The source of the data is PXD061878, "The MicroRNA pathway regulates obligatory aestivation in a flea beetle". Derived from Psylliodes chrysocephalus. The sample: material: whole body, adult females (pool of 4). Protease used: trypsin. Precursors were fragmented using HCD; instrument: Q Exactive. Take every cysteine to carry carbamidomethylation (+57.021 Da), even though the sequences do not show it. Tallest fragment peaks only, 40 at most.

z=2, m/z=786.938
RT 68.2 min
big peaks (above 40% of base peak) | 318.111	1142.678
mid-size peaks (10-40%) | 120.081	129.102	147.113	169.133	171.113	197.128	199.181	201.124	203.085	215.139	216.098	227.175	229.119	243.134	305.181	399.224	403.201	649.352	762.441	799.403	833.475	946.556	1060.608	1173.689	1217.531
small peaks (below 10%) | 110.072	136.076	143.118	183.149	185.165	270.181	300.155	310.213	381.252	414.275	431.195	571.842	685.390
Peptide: MADIPVLALGGSISTK
Estimated confidence: 0.99
Formula: C69H121N17O22S; Calculated monoisotopic mass: 1571.8593 Da; Cleavages seen: 8 of 15; Source protein: Carboxypeptidase Q (PSYICH_LOCUS13854, A0A9P0DAK0); Location: 121-136; Taxon: Psylliodes chrysocephalus
Fragment ions:
* 129.102 = y1-H2O+
* 143.118 = LG-CO internal
* 147.113 = y1+
* 169.133 = PV-CO internal
* 171.113 = LG internal
* 197.128 = PV internal
* 201.124 = SI internal
* 203.085 = b2+
* 229.119 = DI internal
* 300.155 = ADI internal
* 310.213 = IPV internal
* 318.111 = b3+
* 381.252 = PVLA internal
* 403.201 = a4+
* 431.195 = b4+
* 571.842 = y12++
* 649.352 = y7+
* 762.441 = y8+
* 833.475 = y9+
* 946.556 = y10+
* 1142.678 = y12+